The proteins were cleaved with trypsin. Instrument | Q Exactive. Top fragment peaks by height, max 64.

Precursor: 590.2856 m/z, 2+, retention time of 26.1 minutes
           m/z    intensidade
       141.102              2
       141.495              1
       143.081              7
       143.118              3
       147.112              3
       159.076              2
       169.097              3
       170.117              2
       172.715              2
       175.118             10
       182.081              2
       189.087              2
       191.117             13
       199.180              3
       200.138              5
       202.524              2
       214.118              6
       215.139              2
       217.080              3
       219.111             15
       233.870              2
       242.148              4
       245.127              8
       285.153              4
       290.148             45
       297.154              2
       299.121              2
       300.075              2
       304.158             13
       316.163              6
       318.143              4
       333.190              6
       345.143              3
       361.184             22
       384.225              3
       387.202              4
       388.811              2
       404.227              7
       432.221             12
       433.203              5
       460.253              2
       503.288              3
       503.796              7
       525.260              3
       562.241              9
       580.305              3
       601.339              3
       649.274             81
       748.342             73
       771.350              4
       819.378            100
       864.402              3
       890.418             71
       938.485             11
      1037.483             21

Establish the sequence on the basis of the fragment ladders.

Precursor (2+) at m/z 590.2856: neutral mass 1178.557 Da.

y series | from C-terminus | start H2O + H+ (19.018):
y1 175.118: +156.100 = R
y2 304.158: +129.040 = E
y3 433.203: +129.045 = E
y4 562.241: +129.038 = E
y5 649.274: +87.033 = S
y6 748.342: +99.068 = V
y7 819.378: +71.036 = A
y8 890.418: +71.040 = A
y9 1037.483: +147.065 = F
Last y ion to MH+: 142.08 = tentatively A + A

b-ion series, N-terminus onward, starting at 1.007 (a proton):
b2 143.081: +142.074 = tentatively A + A
b3 290.148: +147.067 = F
b4 361.184: +71.036 = A
b5 432.221: +71.037 = A

So far the sequence reads {142.074}FAAVSEEER, with masses in place of the unread parts.

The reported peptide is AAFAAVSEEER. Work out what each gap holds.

- AA: calculated 142.074, observed 142.074
Its calculated mass is 1178.557 Da, and the precursor gives 1178.557.

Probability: 99%
Ions assigned: 143.081 is b2, 175.118 is y1, 189.087 is internal SE-28, 191.117 is internal AF-28, 217.080 is internal SE, 219.111 is internal AF, 242.148 is internal AAV, 290.148 is b3, 304.158 is y2, 333.190 is a4, 361.184 is b4, 404.227 is a5, 432.221 is b5, 433.203 is y3, 562.241 is y4, 649.274 is y5, 748.342 is y6, 819.378 is y7, 890.418 is y8, 1037.483 is y9